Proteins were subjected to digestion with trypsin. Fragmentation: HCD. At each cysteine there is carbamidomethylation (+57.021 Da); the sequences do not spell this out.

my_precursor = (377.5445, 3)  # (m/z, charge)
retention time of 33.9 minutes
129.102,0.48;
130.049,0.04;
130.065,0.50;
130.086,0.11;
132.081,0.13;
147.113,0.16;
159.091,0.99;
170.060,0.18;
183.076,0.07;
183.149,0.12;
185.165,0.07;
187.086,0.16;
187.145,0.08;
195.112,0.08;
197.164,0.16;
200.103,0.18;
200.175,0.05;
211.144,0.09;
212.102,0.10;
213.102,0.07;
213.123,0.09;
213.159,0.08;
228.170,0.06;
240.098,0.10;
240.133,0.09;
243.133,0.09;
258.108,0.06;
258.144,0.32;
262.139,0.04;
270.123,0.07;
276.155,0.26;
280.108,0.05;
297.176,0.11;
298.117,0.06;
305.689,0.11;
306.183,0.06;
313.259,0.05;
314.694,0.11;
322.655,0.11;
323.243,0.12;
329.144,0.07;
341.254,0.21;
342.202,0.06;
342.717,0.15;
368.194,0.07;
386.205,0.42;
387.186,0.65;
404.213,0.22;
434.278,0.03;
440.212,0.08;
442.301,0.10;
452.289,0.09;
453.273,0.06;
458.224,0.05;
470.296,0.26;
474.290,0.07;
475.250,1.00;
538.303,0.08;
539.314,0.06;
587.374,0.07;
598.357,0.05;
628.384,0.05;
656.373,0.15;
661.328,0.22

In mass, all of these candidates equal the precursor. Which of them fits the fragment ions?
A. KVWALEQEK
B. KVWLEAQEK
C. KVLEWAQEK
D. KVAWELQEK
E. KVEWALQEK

Result: C, KVLEWAQEK.

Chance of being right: 99%
Fragment annotation:
129.102: y(1)-18
130.086: y(1)-17
147.113: y(1)
159.091: imm(W)
185.165: int(VL-28)
200.103: int(AQ)
200.175: a(2)
211.144: b(2)-17
213.159: int(VL)
228.170: b(2)
240.098: int(QE-18)
243.133: int(LE)
258.108: int(QE)
258.144: y(2)-18
276.155: y(2)
313.259: a(3)
322.655: y(5)-17^2
323.243: b(3)-18
329.144: int(AQE)
341.254: b(3)
342.202: int(VLE)
386.205: y(3)-18
387.186: y(3)-17
404.213: y(3)
442.301: a(4)
452.289: b(4)-18
453.273: b(4)-17
458.224: y(4)-17
470.296: b(4)
475.250: y(4)
628.384: a(5)
656.373: b(5)
661.328: y(5)